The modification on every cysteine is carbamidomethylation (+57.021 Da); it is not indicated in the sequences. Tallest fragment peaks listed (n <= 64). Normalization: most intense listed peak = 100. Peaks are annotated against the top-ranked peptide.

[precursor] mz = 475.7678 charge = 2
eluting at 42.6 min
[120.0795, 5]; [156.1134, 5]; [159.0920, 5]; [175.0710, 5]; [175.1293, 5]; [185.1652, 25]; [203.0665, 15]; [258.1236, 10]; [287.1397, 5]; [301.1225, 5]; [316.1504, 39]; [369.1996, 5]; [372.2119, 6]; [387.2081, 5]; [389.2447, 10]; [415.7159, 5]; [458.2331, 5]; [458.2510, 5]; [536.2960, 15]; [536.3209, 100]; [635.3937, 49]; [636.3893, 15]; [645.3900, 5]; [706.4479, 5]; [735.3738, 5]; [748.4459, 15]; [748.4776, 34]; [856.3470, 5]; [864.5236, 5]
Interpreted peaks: 536.3209 y4; 635.3937 y5; 316.1504 b3; 748.4776 y6; 203.0665 b2; 636.3893 y5 isotope; 389.2447 y3; 120.0795 immonium F; 175.0710 a2
Best match: SDLVFTLR
Est. probability: 99%
Modified residues: none
Calculated mass: 949.5233 Da
Share of listed intensity explained: 64%
Bonds covered: 4 of 7

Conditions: Sample species: Vitis vinifera. Apoplastic fluid from vacuum-infiltrated leaves; proteins precipitated with ammonium acetate in methanol, separated by 1D gel into two fractions, in-gel trypsin digestion; nanoLC425 Eksigent coupled to a TripleTOF 6600, search against NCBI Vitis vinifera. Recorded for this sample: material: leaf apoplastic fluid; extract: apoplastic proteins, methanol/ammonium acetate precipitated, in-gel trypsin digest. Protease for the digest: trypsin. Measurements were performed with TripleTOF 6600 as the instrument.